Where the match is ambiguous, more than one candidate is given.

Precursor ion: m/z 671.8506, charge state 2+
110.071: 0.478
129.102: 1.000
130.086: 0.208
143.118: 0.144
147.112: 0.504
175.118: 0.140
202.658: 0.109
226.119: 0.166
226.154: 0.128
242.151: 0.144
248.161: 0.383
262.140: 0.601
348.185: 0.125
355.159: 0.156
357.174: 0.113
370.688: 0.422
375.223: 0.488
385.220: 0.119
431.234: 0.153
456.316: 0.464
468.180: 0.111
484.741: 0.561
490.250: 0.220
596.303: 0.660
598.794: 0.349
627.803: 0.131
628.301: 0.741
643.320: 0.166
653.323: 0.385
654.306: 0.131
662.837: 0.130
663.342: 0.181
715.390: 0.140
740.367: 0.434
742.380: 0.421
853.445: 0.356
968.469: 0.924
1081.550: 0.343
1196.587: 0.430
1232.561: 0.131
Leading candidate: LRDENPKDLDK
Confidence: near certain, 99%
Close rivals: -
Mods: none | Molecular formula: C56H95N17O21 | Theoretical neutral mass: 1341.6888 Da | Precursor error: -1.6 ppm | Bond coverage: 6 of 10 | Protein's organism: Saccharomyces cerevisiae | Measured neutral mass: 1341.687 Da | Order taken from the database: L1-D3, E4-N5, P6-K7
Peak annotations: 147.112 -> y1; 262.140 -> y2; 375.223 -> y3; 490.250 -> y4; 715.390 -> y6; 385.220 -> b3; 628.301 -> b5; 853.445 -> b7; 968.469 -> b8; 484.741 -> b8 2+; 1081.550 -> b9; 1196.587 -> b10; 598.794 -> b10 2+; 129.102 -> y1-H2O; 130.086 -> y1-NH3; 662.837 -> precursor-H2O 2+; 663.342 -> precursor-NH3 2+; 226.154 -> internal PK

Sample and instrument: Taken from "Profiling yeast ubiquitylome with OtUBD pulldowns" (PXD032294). Sampled organism(s): Saccharomyces cerevisiae. The sample: material: whole cell lysate, affinity pulldown eluate; medium: YPD; time: mid-exponential phase. Digestion: trypsin. The measurements were made on Q Exactive.